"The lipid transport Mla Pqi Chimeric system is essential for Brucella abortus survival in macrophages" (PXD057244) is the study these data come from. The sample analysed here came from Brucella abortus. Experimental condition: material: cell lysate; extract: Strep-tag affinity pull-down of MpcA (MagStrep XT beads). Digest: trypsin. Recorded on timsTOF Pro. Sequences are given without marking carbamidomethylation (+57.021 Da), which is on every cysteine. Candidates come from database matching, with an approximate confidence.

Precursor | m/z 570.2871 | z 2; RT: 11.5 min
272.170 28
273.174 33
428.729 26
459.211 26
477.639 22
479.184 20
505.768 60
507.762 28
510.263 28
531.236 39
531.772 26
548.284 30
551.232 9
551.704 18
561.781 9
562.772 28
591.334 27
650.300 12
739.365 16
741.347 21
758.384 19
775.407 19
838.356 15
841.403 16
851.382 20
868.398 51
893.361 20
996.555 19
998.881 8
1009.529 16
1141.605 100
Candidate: EPGMRPAEPR (90%)
Precursor mass error: +3.8 ppm
Share of listed intensity explained: 27%
Source protein: Cell division protein FtsZ (ftsZ, Q57C84)
Taxon: Brucella abortus
Neutral mass: 1138.560 Da
Order taken from the database: P2-G3, M4-A7, P9-R10
Peaks accounted for:
ion	m/z
y2	272.17
y7(2+)	428.73
y9(2+)	505.77
b7	739.37
b8	868.40
b6-H2O	650.30
b8-NH3	851.38
p-NH3(2+)	561.78